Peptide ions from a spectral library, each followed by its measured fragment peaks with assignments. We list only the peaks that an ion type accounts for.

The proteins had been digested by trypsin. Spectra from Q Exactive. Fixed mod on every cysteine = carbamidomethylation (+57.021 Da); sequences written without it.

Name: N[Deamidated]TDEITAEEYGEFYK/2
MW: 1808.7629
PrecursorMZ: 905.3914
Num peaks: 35
129.102 23 y1-H2O
130.086 8 y1-NH3
136.076 24 imm. Y
147.113 28 y1
173.092 8 int TA
187.071 7 int GE
189.087 30 a2
199.071 47 b2-H2O
201.087 6 int AE
215.139 23 int IT
217.082 52 b2
231.097 7 int EE-CO
245.077 100 int DE
259.092 36 int EE
310.176 22 y2
314.098 44 b3-H2O
332.109 52 b3
340.150 6 int DEI-H2O
346.124 22 int TDE
350.134 8 int EYG
358.160 32 int DEI
433.156 22 a4
443.140 18 b4-H2O
457.245 39 y3
459.208 7 y7-H2O^2
461.151 89 b4
586.288 6 y4
643.308 30 y5
806.370 25 y6
935.414 9 y7
936.415 9 y7 iso1
1064.459 34 y8
1135.495 43 y9
1236.542 92 y10
1349.623 9 y11
Reliability: confident, 98%